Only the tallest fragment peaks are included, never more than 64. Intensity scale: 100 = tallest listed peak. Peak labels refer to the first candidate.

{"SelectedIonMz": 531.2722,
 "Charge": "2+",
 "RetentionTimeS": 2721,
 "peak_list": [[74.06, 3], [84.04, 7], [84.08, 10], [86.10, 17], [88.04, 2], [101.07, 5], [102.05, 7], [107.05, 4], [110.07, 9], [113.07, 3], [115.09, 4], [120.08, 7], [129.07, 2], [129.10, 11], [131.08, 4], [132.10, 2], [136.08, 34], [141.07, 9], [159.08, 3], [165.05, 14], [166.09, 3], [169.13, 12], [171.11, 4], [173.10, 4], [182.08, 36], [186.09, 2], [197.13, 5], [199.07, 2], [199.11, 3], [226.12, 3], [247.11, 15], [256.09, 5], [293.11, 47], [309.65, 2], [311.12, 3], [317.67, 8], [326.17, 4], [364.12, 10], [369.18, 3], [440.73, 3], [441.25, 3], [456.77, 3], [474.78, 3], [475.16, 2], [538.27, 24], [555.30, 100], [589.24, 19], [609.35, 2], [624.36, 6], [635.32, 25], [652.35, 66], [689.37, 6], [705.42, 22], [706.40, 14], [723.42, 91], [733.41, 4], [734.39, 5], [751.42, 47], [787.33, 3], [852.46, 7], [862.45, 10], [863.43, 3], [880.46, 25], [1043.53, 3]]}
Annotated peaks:
y1 182.08
y2 311.12
b2 186.09
b5 555.30
b6 652.35
b7 751.42
b8 880.46
b8(2+) 440.73
y2-H2O 293.11
b5-NH3 538.27
b6-NH3 635.32
b6-H2O(2+) 317.67
b7-H2O 733.41
b7-NH3 734.39
b8-H2O 862.45
b8-NH3 863.43
a1 101.07
a6 624.36
a7 723.42
int PV-CO 169.13
int PV 197.13
int PVE 326.17
imm. E-H2O 84.04
imm. E 102.05
imm. Y 136.08
Sequence: QGRVNPVEY (almost certain, 99%)
Bond coverage: 5 of 8
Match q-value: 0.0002
Protein: Sphingomyelin phosphodiesterase 4 (SMPD4, Q9NXE4)

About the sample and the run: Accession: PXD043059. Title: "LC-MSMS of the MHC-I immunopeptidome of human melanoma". Sample: Homo sapiens. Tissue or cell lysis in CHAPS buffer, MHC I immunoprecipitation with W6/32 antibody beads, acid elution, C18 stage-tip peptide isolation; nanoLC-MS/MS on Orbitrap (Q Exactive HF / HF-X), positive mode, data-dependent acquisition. Sample details: extract: MHC class I immunoprecipitated peptides. These peptides were analyzed without prior protease digestion.